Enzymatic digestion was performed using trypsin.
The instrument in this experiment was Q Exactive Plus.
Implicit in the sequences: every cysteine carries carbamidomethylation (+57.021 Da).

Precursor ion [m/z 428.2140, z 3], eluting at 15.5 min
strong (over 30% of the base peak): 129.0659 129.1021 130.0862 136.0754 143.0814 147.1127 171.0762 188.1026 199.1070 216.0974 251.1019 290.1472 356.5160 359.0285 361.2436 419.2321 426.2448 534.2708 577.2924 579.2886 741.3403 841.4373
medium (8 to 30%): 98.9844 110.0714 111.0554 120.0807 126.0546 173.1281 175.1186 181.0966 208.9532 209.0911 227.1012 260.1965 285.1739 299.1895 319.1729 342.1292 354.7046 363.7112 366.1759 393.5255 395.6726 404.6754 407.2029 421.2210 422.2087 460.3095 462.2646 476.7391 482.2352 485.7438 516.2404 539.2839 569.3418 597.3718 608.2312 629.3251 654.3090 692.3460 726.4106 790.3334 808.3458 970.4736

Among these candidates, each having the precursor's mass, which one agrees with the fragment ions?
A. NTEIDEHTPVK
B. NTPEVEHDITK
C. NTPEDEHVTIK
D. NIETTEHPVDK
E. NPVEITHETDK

NTPEDEHVTIK, listed as C. Compare the matched b and y ions: 3 for A, 8 for B, 14 for C, 1 for D and 2 for E.

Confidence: firm, 99%
Fragment assignments:
* 110.0714 = Imm-H
* 129.1021 = y1-H2O
* 130.0862 = y1-NH3
* 147.1127 = y1
* 188.1026 = a2
* 216.0974 = b2
* 260.1965 = y2
* 299.1895 = y5(2+)
* 342.1292 = int PED
* 354.7046 = y6-H2O(2+)
* 356.5160 = y9(3+)
* 361.2436 = y3
* 363.7112 = y6(2+)
* 366.1759 = int EHV
* 421.2210 = y7(2+)
* 422.2087 = parent-H2O(3+)
* 460.3095 = y4
* 476.7391 = y8-H2O(2+)
* 485.7438 = y8(2+)
* 534.2708 = y9(2+)
* 597.3718 = y5
* 608.2312 = int PEDEH
* 726.4106 = y6
* 841.4373 = y7
* 970.4736 = y8